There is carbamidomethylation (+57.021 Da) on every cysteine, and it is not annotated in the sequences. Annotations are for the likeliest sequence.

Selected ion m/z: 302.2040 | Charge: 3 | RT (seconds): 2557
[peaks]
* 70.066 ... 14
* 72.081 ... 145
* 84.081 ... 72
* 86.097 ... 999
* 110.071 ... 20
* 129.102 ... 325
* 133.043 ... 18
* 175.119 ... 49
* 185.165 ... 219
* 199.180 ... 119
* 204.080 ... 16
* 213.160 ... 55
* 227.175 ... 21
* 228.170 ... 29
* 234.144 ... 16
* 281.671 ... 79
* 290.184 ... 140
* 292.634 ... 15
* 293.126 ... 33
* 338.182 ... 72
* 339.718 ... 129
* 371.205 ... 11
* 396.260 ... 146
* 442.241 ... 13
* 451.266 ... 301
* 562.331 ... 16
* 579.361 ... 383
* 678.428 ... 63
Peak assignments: 175.119 -> y1 +R | 338.182 -> y2 +Y | 451.266 -> y3 +L | 579.361 -> y4 +K | 290.184 -> y4^2+ | 678.428 -> y5 +V | 339.718 -> y5^2+ | 396.260 -> y6^2+ +L | 227.175 -> b2 +LL | 562.331 -> y4-NH3 | 281.671 -> y4-NH3^2+ | 199.180 -> a2 | 185.165 -> LV-CO internal | 213.160 -> LV internal | 228.170 -> VK internal | 72.081 -> V immonium | 84.081 -> K-NH3 immonium | 86.097 -> L/I immonium
Peptide: LLVKLYR (secure)
Chemical formula: C44H77N11O9
Cleavages seen: 6 of 6
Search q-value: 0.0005
Measured neutral mass: 903.590 Da
Order not fixed by the main ion series: none

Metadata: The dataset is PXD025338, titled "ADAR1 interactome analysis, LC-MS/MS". The sample was sourced from Homo sapiens. The sample: strain: HEK-293T; material: cells. The proteins had been digested by trypsin. Instrument used: Q Exactive. Fragmentation used: HCD.